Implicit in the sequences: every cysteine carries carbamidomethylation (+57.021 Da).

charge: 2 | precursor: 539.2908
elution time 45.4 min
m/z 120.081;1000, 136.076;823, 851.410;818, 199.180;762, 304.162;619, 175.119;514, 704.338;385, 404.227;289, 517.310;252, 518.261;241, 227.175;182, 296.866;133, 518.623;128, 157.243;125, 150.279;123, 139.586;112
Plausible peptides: {"LIFWVDER": 0.99}
Modifications: none
Chemical formula: C52H76N12O13
Calculated monoisotopic mass: 1076.5655 Da
Precursor error: +1.5 ppm
Matched intensity: 69%
Bond coverage: 5 of 7
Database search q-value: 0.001
Termini: one end was not made by the enzyme
Peak assignments: 120.081 Imm-F, 851.410 y6, 199.180 a2, 304.162 y2, 175.119 y1, 704.338 y5, 518.261 y4, 227.175 b2

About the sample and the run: Species: Olea europaea subsp. europaea. Experimental condition: strain: cultivar Galega vulgar, embryogenic line; material: conditioned culture medium (secretome). Protein cleavage by trypsin. Instrument used: Orbitrap Exploris 240.